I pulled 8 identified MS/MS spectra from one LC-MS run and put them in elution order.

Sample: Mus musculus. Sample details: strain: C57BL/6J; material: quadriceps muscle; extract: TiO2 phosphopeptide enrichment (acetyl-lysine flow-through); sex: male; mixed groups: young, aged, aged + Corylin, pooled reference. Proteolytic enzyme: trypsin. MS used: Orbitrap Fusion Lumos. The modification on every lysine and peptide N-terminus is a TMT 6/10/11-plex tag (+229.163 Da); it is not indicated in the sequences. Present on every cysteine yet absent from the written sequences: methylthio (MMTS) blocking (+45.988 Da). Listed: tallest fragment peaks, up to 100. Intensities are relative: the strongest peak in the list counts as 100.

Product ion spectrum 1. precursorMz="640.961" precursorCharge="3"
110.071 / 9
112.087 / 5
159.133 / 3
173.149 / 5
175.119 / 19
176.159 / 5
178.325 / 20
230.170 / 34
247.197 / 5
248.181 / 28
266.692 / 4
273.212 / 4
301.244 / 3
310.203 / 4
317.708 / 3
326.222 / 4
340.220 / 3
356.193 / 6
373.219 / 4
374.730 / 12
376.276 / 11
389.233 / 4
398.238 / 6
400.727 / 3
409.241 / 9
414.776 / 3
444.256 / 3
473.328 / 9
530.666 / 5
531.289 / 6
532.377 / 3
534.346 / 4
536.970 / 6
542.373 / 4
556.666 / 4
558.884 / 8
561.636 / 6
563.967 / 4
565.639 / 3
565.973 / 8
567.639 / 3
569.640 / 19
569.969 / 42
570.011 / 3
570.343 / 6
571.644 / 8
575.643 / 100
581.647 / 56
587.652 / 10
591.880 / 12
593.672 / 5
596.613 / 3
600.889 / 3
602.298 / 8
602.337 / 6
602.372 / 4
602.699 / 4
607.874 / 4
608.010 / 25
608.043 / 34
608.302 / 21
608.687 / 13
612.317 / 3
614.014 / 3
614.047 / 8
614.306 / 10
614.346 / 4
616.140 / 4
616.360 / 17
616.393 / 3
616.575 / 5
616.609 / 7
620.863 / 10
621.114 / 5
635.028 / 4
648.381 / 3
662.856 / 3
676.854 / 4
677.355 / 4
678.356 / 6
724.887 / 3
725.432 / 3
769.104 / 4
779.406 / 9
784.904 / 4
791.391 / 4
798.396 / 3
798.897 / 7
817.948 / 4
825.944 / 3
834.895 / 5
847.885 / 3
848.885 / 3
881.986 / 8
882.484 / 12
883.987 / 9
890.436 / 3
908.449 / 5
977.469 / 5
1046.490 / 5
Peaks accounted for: {"H immonium": 110.071, "R-NH3 immonium": 112.087, "y1+": 175.119, "whole tag": 230.170, "b3++": 340.220, "y3-NH3+": 356.193, "y3+": 373.219, "b4-H3PO4++": 374.730, "y4+": 444.256, "y5+": 531.289, "b2+": 542.373, "parent-H3PO4+++": 608.302, "y6+": 678.356, "y7+": 779.406, "y8-H2O+": 890.436, "y8+": 908.449, "y9-H3PO4+": 977.469}
Putative peptide: RRHS[Phospho]S[Phospho]ETFSAPTR (0.90)
Monoisotopic mass: 1919.8607 Da | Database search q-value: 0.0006 | Neutral mass: 1919.861 Da

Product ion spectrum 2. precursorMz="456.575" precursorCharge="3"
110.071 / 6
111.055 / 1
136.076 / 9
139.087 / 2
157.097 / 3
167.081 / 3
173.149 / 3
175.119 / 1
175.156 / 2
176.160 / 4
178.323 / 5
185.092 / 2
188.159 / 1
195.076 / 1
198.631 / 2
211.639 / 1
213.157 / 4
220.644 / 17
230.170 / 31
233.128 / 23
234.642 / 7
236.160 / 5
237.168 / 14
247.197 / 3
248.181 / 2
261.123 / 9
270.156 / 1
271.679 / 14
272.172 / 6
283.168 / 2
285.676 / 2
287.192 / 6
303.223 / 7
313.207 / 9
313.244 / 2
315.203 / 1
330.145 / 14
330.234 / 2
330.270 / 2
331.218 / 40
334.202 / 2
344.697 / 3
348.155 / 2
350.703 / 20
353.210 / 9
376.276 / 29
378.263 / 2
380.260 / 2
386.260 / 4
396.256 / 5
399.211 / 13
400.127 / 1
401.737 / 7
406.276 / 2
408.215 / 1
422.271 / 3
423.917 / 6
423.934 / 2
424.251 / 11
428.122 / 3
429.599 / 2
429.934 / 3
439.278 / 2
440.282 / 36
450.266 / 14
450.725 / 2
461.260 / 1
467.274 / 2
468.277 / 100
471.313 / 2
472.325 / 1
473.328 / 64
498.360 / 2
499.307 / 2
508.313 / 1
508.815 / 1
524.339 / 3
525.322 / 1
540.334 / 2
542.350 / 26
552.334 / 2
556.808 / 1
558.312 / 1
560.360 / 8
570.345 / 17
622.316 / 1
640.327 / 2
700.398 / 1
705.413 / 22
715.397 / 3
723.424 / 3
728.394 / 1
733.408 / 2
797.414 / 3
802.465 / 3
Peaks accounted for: {"H immonium": 110.071, "Y immonium": 136.076, "whole tag": 230.170, "int. PY-CO": 233.128, "b2++": 234.642, "y2++": 237.168, "int. PY": 261.123, "y3-H3PO4++": 271.679, "b3++": 283.168, "a1+": 303.223, "b1+": 331.218, "y4-H3PO4++": 353.210, "y1+": 376.276, "b5-H3PO4++": 399.211, "y5-H3PO4++": 401.737, "parent-H3PO4+++": 423.917, "int. PYS[Phospho]": 428.122, "a2+": 440.282, "b2-H2O+": 450.266, "y5++": 450.725, "b2+": 468.277, "y2+": 473.328, "y3-H3PO4+": 542.350, "y3-H2O+": 622.316, "y3+": 640.327, "a4+": 700.398, "y4-H3PO4+": 705.413, "b4+": 728.394, "b5-H3PO4+": 797.414, "y5-H3PO4+": 802.465}
Putative peptide: THPYS[Phospho]PK (0.99)
Monoisotopic mass: 1366.7052 Da | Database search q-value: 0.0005 | Neutral mass: 1366.703 Da

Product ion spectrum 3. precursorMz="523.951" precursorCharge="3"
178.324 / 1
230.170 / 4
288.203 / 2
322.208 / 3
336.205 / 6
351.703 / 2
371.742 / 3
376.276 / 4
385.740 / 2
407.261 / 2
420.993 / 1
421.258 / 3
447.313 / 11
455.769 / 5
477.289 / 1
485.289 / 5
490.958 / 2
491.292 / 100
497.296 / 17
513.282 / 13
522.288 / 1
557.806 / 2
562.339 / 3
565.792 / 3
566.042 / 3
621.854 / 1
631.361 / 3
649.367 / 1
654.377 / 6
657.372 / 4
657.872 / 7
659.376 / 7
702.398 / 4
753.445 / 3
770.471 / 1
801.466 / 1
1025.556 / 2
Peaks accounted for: {"whole tag": 230.170, "b4++": 336.205, "y5-H3PO4++": 351.703, "y1+": 376.276, "b5++": 385.740, "b6++": 421.258, "y2+": 447.313, "b7-H3PO4++": 455.769, "parent-H3PO4+++": 491.292, "b8-H3PO4++": 513.282, "y3+": 562.339, "y4-H3PO4+": 631.361, "b4-NH3+": 654.377, "y5-H3PO4+": 702.398, "b5-NH3+": 753.445, "b5+": 770.471, "y6-H3PO4+": 801.466, "b8-H3PO4+": 1025.556}
Putative peptide: VRGEVAS[Phospho]DAK (0.99)
Monoisotopic mass: 1568.8329 Da | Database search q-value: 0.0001 | Neutral mass: 1568.831 Da

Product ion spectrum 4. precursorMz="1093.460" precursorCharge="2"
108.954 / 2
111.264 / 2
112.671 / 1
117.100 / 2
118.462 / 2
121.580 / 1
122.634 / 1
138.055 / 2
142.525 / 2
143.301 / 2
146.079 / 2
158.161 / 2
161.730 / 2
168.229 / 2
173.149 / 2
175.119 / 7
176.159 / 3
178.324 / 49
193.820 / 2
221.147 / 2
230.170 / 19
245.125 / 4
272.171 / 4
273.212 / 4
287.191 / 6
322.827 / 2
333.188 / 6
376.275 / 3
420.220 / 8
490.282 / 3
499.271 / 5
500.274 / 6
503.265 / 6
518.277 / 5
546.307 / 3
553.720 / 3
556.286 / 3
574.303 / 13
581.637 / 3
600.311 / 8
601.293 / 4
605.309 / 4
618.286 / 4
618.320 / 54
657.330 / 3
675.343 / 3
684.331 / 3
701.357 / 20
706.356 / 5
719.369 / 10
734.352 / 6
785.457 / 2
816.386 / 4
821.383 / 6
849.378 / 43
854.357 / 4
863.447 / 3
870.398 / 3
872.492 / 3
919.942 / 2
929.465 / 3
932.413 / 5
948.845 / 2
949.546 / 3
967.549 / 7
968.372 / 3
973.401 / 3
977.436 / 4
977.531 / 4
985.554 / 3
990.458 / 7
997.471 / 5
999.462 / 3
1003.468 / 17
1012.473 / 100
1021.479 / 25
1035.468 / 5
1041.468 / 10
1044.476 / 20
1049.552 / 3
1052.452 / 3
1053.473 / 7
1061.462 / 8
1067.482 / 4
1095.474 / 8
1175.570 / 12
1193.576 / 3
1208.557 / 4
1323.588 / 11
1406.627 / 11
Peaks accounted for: {"y1+": 175.119, "whole tag": 230.170, "y2-NH3+": 245.125, "b1+": 287.191, "y3+": 333.188, "y4+": 420.220, "a4+": 490.282, "b4+": 518.277, "y6-H2O+": 600.311, "y6-NH3+": 601.293, "b5+": 605.309, "y6+": 618.320, "y7-H3PO4+": 701.357, "a6+": 706.356, "b6+": 734.352, "y8-H3PO4+": 816.386, "a7+": 821.383, "b7+": 849.378, "y9-H3PO4+": 929.465, "b8-CH4SO+": 932.413, "parent-H3PO4++": 1044.476, "parent-CH4SO++": 1061.462, "b9-CH4SO+": 1095.474, "b10-CH4SO+": 1208.557, "b11-CH4SO+": 1323.588}
Putative peptide: GSGSSEDM[Oxidation]YLDT[Phospho]PTSASR (0.95)
Monoisotopic mass: 2184.9085 Da | Neutral mass: 2184.905 Da

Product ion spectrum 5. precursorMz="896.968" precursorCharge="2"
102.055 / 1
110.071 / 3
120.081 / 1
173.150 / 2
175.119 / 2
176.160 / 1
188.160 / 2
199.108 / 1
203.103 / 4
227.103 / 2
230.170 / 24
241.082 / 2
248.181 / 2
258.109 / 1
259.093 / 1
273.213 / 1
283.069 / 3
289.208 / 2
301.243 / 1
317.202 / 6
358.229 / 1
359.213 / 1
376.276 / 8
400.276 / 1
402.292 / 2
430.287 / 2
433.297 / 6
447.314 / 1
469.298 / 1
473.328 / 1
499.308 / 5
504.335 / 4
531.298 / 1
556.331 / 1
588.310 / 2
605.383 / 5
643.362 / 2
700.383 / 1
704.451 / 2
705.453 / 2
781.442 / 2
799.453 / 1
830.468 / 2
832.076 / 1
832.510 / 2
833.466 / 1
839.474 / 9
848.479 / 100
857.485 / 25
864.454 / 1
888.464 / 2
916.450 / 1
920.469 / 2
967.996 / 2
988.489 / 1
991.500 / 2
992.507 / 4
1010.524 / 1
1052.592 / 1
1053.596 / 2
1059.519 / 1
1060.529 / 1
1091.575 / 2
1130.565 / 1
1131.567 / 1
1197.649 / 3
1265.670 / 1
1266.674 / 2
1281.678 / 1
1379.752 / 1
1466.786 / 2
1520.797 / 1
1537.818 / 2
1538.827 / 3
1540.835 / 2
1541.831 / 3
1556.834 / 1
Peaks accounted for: {"whole tag": 230.170, "a1+": 289.208, "b1+": 317.202, "y1+": 376.276, "a2+": 402.292, "b2+": 430.287, "y2+": 433.297, "b3-H3PO4+": 499.308, "y3+": 504.335, "b4-H3PO4+": 556.331, "y4+": 605.383, "b5-H3PO4+": 643.362, "b6-H3PO4+": 700.383, "y5+": 704.451, "y7+": 832.510, "b8-H3PO4+": 920.469, "b9-H3PO4+": 991.500, "y9+": 1052.592, "y12-H3PO4+": 1265.670}
Putative peptide: SLS[Phospho]GSGYGAVTAGK (0.85); or SLSGS[Phospho]GYGAVTAGK (0.15)
Monoisotopic mass: 1791.9174 Da | Neutral mass: 1791.921 Da

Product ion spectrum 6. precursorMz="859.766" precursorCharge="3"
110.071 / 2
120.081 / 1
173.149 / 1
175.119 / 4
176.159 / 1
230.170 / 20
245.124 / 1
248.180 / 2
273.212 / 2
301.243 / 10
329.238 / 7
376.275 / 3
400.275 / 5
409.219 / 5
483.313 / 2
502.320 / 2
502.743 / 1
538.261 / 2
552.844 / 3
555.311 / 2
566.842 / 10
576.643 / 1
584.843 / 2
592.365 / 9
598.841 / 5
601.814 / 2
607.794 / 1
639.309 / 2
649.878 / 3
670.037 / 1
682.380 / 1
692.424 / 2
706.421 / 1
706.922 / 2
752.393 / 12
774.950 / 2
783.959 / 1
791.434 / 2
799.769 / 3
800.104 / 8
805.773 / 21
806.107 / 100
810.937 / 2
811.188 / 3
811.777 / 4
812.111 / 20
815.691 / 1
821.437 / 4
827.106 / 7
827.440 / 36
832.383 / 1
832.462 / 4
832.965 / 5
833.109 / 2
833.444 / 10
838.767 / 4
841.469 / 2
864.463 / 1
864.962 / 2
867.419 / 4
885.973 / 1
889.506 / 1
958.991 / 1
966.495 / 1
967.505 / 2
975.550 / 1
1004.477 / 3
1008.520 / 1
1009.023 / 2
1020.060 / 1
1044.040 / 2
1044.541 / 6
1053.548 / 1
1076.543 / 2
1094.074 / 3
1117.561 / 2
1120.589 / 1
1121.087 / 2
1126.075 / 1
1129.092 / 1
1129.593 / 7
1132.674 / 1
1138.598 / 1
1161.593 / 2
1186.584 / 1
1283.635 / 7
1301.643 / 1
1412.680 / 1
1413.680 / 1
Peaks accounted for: {"H immonium": 110.071, "F immonium": 120.081, "y1+": 175.119, "whole tag": 230.170, "y2-NH3+": 245.124, "a1+": 301.243, "b1+": 329.238, "b2+": 400.275, "y3+": 409.219, "b3-CH4SO+": 483.313, "y8++": 502.743, "y4+": 538.261, "b6++": 598.841, "y5+": 639.309, "y6+": 752.393, "parent-H3PO4+++": 827.106, "b11-H3PO4++": 864.463, "b11-H3PO4++ 13C": 864.962, "y7+": 867.419, "y8+": 1004.477, "y9+": 1117.561, "b6-CH4SO+": 1132.674, "y10-H3PO4+": 1186.584, "y11-H3PO4+": 1283.635, "y12-H3PO4+": 1412.680, "y12-H3PO4+ 13C": 1413.680}
Putative peptide: VAM[Oxidation]YKEPS[Phospho]LHDLTEFSR (0.98)
Monoisotopic mass: 2576.2752 Da | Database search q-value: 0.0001 | Neutral mass: 2576.276 Da

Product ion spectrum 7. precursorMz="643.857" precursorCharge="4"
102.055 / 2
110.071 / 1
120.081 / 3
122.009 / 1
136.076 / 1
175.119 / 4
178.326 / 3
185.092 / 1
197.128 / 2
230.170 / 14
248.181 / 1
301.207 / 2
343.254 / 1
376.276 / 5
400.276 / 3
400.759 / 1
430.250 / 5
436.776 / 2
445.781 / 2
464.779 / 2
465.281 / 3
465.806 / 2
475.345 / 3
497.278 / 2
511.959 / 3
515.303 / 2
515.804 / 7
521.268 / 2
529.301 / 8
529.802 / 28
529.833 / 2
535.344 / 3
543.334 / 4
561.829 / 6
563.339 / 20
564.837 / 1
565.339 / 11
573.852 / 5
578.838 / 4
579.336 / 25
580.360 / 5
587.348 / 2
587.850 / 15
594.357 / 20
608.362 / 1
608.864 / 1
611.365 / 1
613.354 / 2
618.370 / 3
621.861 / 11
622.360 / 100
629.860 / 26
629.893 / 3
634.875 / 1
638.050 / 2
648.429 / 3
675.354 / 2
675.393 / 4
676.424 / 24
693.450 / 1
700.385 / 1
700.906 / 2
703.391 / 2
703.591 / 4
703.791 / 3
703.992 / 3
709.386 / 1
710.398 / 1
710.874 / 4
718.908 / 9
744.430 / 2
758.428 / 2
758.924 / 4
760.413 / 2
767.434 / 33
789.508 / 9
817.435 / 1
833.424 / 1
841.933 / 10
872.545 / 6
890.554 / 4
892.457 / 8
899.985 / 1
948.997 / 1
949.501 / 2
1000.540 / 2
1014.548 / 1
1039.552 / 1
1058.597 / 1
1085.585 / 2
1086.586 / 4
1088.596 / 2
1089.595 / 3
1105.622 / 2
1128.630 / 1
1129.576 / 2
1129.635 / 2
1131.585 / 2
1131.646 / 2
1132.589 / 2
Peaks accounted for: {"H immonium": 110.071, "Y immonium": 136.076, "y1+": 175.119, "whole tag": 230.170, "b1+": 343.254, "b2+": 400.276, "y15+++": 511.959, "a3+": 535.344, "y11++": 561.829, "b3+": 563.339, "y12++": 618.370, "a4+": 648.429, "y13++": 675.393, "b4+": 676.424, "y14-NH3++": 710.398, "y14++": 718.908, "y15-H2O++": 758.428, "y15-NH3++": 758.924, "y15++": 767.434, "b5+": 789.508, "y16-NH3++": 833.424, "y16++": 841.933, "b6-H2O+": 872.545, "b6+": 890.554, "y17++": 892.457, "y18++": 948.997, "y18++ 13C": 949.501, "b7+": 1039.552, "y11-NH3+": 1105.622}
Putative peptide: LGYILTCPSNLGTGLRAGVHVR (0.99)
Monoisotopic mass: 2571.3981 Da | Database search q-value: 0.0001 | Neutral mass: 2571.399 Da

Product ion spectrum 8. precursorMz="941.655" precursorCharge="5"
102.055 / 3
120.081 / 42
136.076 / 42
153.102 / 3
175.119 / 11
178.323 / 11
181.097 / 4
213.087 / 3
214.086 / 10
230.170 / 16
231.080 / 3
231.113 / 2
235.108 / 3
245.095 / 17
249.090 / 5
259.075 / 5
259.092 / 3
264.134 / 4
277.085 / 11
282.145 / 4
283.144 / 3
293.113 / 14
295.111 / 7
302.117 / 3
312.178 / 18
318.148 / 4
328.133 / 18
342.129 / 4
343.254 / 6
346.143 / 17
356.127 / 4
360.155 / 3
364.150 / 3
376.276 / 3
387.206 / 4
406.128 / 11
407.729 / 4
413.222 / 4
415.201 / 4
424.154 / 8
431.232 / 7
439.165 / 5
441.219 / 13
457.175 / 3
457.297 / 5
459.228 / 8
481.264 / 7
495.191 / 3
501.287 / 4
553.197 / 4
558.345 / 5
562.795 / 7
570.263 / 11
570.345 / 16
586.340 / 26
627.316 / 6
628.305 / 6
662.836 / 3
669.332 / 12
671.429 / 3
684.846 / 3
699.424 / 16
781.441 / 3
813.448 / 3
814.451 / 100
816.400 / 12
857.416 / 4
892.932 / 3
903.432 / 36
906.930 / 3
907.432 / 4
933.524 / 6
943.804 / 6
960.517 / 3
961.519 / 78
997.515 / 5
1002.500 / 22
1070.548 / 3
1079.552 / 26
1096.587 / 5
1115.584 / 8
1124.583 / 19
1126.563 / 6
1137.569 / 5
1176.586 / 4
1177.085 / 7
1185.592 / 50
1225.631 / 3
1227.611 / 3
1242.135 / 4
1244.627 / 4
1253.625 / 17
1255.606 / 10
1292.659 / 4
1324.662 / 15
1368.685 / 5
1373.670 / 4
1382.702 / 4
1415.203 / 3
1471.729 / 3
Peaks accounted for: {"E immonium": 102.055, "F immonium": 120.081, "Y immonium": 136.076, "y1+": 175.119, "int. PD": 213.087, "whole tag": 230.170, "int. M[Oxidation]T-H2O": 231.080, "int. SF": 235.108, "int. PM[Oxidation]": 245.095, "int. M[Oxidation]T": 249.090, "int. M[Oxidation]E-H2O": 259.075, "int. EE": 259.092, "int. M[Oxidation]E": 277.085, "int. YE": 293.113, "int. FM[Oxidation]": 295.111, "y2+": 312.178, "int. PM[Oxidation]T-H2O": 328.133, "b1+": 343.254, "int. PM[Oxidation]T": 346.143, "int. YEA": 364.150, "int. M[Oxidation]EE": 406.128, "int. FM[Oxidation]E": 424.154, "y3+": 441.219, "b2+": 457.297, "int. PM[Oxidation]TI": 459.228, "int. EAFM[Oxidation]": 495.191, "int. FM[Oxidation]EE": 553.197, "a3+": 558.345, "y4+": 570.263, "int. PDK": 570.345, "b3+": 586.340, "y5+": 669.332, "a4+": 671.429, "b4+": 699.424, "int. PDKPN": 781.441, "b5+": 814.451, "y6+": 816.400, "y7+": 903.432, "a6+": 933.524, "b6+": 961.519, "y8+": 1002.500, "y16-H2O++": 1070.548, "y16++": 1079.552, "a7+": 1096.587, "y9+": 1115.584, "b7+": 1124.583, "y18-H2O++": 1176.586, "y18-NH3++": 1177.085, "y18++": 1185.592, "a8+": 1225.631, "y10-NH3+": 1227.611, "y19++": 1242.135, "y10+": 1244.627, "b8+": 1253.625, "y20++": 1292.659, "b9+": 1324.662, "y11+": 1373.670, "b10+": 1471.729}
Putative peptide: LNEIDFYEAFM[Oxidation]EEPM[Oxidation]TIPDKPNSEEEIVSFVEEHR (0.99)
Monoisotopic mass: 4703.2341 Da | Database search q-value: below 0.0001 | Neutral mass: 4703.239 Da